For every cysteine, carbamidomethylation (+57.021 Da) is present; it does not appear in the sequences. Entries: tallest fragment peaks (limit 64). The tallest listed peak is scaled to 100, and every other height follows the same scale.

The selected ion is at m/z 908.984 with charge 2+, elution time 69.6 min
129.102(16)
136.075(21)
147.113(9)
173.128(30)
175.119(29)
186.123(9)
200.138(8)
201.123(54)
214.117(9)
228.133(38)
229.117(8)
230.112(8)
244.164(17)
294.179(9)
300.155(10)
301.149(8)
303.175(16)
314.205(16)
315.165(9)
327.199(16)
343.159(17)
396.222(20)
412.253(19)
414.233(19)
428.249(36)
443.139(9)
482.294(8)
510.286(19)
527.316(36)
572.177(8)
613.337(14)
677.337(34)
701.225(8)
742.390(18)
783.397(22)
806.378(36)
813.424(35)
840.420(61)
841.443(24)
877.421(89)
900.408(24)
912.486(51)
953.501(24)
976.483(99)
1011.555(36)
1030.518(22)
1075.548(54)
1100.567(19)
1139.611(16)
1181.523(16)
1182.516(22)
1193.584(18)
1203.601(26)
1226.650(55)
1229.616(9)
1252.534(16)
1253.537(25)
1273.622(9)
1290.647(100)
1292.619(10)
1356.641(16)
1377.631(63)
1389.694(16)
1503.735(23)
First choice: SIINVSQVVAENM[Oxidation]IQR (confidence 0.99)
Mods: oxidation on M13 | Theoretical neutral mass: 1815.9513 Da | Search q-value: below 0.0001 | From protein: L-xylulose reductase (107980466, A0A7M7M1Y7) | Neutral mass: 1815.953 Da
What each peak is: 173.128 -> a2, 175.119 -> y1, 186.123 -> internal-NV-CO, 200.138 -> internal-IN-CO, 201.123 -> b2, 214.117 -> internal-NV, 228.133 -> internal-IN, 301.149 -> internal-NVS, 303.175 -> y2, 314.205 -> b3, 315.165 -> internal-VSQ, 327.199 -> internal-INV, 414.233 -> internal-INVS, 428.249 -> b4, 510.286 -> b5-NH3, 527.316 -> b5, 613.337 -> y5-CH4SO, 677.337 -> y5, 806.378 -> y6, 877.421 -> y7, 912.486 -> y8-CH4SO, 976.483 -> y8, 1011.555 -> y9-CH4SO, 1075.548 -> y9, 1139.611 -> y10-CH4SO, 1203.601 -> y10, 1226.650 -> y11-CH4SO, 1273.622 -> y11-NH3, 1290.647 -> y11, 1389.694 -> y12, 1503.735 -> y13
Looks chimeric with: GELYYYFHQQLMAR/2 at m/z 909.93, with 300.155 -> b3, 1030.518 -> y8, 1193.584 -> y9, 1356.641 -> y10

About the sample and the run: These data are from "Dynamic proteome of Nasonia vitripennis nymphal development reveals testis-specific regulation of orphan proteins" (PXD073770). Species sampled: Nasonia vitripennis. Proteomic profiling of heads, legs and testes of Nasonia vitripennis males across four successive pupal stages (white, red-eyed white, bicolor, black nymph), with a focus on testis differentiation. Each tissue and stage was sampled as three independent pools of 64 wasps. For digestion, trypsin was used. MS used: Q Exactive HF.